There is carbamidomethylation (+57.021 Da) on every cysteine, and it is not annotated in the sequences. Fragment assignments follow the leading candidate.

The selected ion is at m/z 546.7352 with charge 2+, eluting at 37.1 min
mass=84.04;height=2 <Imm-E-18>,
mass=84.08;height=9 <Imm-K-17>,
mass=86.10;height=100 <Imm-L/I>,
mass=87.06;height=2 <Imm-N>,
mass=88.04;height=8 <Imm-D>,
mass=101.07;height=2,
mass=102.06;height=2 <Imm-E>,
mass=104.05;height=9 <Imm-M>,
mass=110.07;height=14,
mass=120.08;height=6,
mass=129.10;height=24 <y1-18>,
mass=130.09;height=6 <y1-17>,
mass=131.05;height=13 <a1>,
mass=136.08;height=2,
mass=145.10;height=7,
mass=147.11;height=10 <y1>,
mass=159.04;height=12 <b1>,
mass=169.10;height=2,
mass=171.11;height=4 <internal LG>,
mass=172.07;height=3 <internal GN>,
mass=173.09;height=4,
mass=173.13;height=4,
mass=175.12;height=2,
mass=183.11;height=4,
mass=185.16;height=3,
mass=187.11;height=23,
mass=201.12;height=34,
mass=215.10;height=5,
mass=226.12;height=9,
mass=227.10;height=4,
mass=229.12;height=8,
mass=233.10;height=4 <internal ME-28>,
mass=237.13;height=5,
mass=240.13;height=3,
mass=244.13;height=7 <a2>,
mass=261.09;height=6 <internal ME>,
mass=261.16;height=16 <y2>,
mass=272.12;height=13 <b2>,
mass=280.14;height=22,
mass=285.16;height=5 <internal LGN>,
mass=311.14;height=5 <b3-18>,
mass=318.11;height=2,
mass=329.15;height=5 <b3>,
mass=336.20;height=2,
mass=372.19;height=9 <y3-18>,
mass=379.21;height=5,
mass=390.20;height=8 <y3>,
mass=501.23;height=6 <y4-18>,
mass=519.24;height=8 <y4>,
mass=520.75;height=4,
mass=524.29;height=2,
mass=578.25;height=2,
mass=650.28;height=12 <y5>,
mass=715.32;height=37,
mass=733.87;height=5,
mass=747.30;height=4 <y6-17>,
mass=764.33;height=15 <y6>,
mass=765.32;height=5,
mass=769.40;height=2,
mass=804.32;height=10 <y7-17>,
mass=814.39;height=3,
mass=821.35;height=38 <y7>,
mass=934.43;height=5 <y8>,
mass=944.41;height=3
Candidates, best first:
  [Carbamyl]-DLGNMEENK (confidence 0.99)
Mods: carbamylation on the N-terminus | Chemical formula: C42H69N13O19S | Precursor error: +0.5 ppm | Bonds covered: 8 of 8 | Source protein: CD166 antigen (ALCAM, Q13740) | Residues: 564-572 | Species: Homo sapiens | Order taken from the database: none

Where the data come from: The sample originates from Homo sapiens. Sample details: strain: U2OS; treatment: untreated; time: 0 h; extract: His10-SUMO-2 conjugate purification (denaturing). The protease used was trypsin. Fragmentation by HCD.